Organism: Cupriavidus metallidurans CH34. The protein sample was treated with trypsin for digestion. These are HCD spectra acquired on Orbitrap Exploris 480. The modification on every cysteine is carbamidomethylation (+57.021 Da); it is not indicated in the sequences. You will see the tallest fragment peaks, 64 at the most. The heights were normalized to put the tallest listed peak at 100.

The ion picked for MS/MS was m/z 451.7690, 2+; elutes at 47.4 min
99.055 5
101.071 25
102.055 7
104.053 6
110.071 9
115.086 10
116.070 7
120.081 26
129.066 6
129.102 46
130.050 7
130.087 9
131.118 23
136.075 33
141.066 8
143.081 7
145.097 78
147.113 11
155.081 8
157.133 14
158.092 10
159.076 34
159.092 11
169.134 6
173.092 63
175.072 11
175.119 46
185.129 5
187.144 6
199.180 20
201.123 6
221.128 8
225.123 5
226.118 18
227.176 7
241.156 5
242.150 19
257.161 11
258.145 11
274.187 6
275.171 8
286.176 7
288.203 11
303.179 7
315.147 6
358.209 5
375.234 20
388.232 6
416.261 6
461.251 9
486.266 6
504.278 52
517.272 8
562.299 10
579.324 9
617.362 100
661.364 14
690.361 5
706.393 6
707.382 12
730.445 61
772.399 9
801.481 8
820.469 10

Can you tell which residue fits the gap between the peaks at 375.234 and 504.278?
The gap is 129.044, which matches glutamate (E), residue mass 129.043.

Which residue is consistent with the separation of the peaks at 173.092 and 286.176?
The difference is 113.084, which corresponds to leucine or isoleucine (L/I), residue mass 113.084.

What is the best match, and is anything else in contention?
1. TAILETVR - firm

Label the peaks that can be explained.
y_1+ 175.119, y_2+ 274.187, y_3+ 375.234, y_4+ 504.278, y_5+ 617.362, y_6+ 730.445, y_7+ 801.481, b_2+ 173.092, b_3+ 286.176, y_1-NH3+ 158.092, y_2-NH3+ 257.161, y_3-NH3+ 358.209, y_4-H2O+ 486.266, b_2-H2O+ 155.081, a_2+ 145.097, internal AI-CO 157.133, internal AI 185.129, internal IL-CO 199.180, internal TV 201.123, internal IL 227.176, E immonium 102.055
Looks chimeric with: DATDKLQYLQR, charge 3, m/z 450.91; its peaks: y_2+ 303.179, y_3+ 416.261, y_4+ 579.324, y_5+ 707.382, y_6+ 820.469